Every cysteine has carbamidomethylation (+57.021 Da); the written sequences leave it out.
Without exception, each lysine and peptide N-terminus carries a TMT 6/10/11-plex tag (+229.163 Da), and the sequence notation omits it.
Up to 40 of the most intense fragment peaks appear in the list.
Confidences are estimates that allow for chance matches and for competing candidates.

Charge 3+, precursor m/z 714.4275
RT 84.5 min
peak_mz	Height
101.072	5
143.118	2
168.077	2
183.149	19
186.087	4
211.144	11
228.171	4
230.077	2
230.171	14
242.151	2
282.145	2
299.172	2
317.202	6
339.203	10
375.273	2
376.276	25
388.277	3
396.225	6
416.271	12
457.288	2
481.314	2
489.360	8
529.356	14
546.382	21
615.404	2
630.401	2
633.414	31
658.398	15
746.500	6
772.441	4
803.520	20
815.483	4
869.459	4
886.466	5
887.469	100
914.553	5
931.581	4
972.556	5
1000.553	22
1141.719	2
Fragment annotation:
- 376.28: y_1 +K
- 489.36: y_2 +L
- 546.38: y_3 +G
- 633.41: y_4 +S
- 746.50: y_5 +L
- 803.52: y_6 +G
- 931.58: y_7 +Q
- 1141.72: y_9 +PL
- 317.20: b_1 +S
- 416.27: b_2 +V
- 529.36: b_3 +L
- 658.40: b_4 +E
- 772.44: b_6 +GG
- 887.47: b_7 +D
- 1000.55: b_8 +I
- 615.40: y_4-18
- 914.55: y_7-17
- 457.29: y_7-18^2
- 869.46: b_7-18
- 388.28: a_2
- 630.40: a_4
- 972.56: a_8
- 183.15: internal IP-28
- 186.09: internal QG
- 211.14: internal IP
- 230.08: internal GGD
- 242.15: internal LQ
- 299.17: internal LQG
- 339.20: internal PLQ
- 396.23: internal PLQG
- 101.07: imm. Q
- 230.17: tag ion
Peptide: SVLEGGDIPLQGLSGLK (confidence 99%)
PTMs: only the fixed ones
Formula: C90[13C]8H167N21[15N]2O29
Monoisotopic mass: 2140.2509 Da
Error: +4.6 ppm
Bond coverage: 14 of 16
Source protein: Sorbin and SH3 domain-containing protein 1 (Sorbs1, Q62417)
Position in protein: 451-467
Species: Mus musculus
Residues whose order the peaks leave open: P9-L10

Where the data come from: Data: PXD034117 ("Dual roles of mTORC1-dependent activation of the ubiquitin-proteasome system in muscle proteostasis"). The sample was taken from Mus musculus. Experimental condition: material: skeletal muscle. Protease: trypsin. Acquired on Q Exactive HF.